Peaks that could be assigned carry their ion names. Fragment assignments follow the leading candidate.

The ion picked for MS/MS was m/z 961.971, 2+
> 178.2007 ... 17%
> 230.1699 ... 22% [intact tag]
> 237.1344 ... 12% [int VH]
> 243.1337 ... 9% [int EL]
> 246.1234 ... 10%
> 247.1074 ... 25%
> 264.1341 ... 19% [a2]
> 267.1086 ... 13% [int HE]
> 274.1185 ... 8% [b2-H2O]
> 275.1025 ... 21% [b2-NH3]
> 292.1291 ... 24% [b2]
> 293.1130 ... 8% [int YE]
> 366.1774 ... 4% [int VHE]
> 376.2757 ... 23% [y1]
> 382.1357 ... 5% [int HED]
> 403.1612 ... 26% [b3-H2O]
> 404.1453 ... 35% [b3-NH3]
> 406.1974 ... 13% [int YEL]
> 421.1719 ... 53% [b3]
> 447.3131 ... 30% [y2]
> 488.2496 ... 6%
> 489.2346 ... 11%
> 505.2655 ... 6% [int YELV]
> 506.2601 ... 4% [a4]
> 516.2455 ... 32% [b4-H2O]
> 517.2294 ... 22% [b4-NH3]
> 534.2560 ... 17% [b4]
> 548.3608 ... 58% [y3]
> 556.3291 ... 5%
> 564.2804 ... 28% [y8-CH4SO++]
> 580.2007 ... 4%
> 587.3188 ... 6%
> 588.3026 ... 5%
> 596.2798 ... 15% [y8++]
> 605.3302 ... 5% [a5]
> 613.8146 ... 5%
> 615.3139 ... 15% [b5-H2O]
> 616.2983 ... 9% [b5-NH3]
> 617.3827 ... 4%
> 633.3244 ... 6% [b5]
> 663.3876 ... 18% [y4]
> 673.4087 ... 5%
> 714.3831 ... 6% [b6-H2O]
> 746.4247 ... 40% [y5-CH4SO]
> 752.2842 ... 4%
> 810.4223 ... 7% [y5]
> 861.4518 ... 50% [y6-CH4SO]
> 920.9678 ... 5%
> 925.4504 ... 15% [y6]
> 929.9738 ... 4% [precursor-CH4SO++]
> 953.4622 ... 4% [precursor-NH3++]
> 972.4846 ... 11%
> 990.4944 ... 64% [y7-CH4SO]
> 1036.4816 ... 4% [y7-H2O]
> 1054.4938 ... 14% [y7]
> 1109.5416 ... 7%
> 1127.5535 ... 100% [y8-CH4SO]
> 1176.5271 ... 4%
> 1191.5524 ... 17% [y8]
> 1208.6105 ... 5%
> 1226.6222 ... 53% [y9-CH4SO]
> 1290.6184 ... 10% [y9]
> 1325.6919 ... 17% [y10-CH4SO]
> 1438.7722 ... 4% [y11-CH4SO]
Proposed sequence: QYELVVHEDM(ox)DTAK(tmt)
Match probability: 0.99
Also possible: none
Calculated mass: 1921.9294 Da
Backbone bonds with an ion: 12 of 13
Protein match: NADPH--cytochrome P450 reductase (Por, P37040)
Neutral mass: 1921.927 Da

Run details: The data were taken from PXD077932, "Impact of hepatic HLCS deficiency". Sample from Mus musculus. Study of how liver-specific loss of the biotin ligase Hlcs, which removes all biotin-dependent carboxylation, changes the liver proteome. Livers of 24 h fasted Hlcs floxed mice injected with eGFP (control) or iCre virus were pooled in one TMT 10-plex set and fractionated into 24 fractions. Recorded for this sample: run type: fraction series; material: liver; genotype: Hlcs floxed; time: 24 h fasted; tmt mix: eGFP-injected control and iCre-injected Hlcs liver knockout; fraction: 2. Cleaved with trypsin. The measurements used Orbitrap Fusion Lumos as the mass spectrometer and HCD for fragmentation.